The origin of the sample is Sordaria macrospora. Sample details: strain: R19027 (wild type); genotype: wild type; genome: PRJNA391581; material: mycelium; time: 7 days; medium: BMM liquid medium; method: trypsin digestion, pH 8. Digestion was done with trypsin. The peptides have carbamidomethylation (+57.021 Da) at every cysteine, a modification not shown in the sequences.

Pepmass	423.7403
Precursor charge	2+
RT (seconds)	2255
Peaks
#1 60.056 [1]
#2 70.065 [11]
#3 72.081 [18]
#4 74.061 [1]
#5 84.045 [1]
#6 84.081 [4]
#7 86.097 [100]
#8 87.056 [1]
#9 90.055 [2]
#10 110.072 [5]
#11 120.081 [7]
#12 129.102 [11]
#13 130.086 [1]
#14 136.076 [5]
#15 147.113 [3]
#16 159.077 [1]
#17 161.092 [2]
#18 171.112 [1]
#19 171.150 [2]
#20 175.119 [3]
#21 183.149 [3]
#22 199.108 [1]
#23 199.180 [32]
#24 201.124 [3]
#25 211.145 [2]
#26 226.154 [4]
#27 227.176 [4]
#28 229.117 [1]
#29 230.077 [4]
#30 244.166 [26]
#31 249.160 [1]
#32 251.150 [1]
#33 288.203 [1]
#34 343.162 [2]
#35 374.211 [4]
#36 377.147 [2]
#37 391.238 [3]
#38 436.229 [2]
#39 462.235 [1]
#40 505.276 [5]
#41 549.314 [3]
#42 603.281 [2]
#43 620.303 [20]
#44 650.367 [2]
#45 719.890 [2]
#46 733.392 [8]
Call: LLDNFPK (prob. 99%)
PTMs: none
Molecular formula: C40H63N9O11
Explained intensity: 80%
Cleavages seen: 6 of 6
Protein: Citrate synthase (SMACR_05990, A0A8S8ZT26)
Species: Sordaria macrospora
Precursor neutral mass: 845.466 Da
Stretches of unproven order: none
Explained peaks:
mz,ion
70.065,immonium P
84.081,immonium K-NH3
86.097,immonium L/I
87.056,immonium N
120.081,immonium F
129.102,y1-H2O
130.086,y1-NH3
147.113,y1
199.180,a2
201.124,internal-LD-CO
226.154,y2-H2O
227.176,b2
229.117,internal-LD
230.077,internal-DN
244.166,y2
343.162,internal-LDN
374.211,y3-NH3
377.147,internal-DNF
391.238,y3
505.276,y4
603.281,y5-NH3
620.303,y5
733.392,y6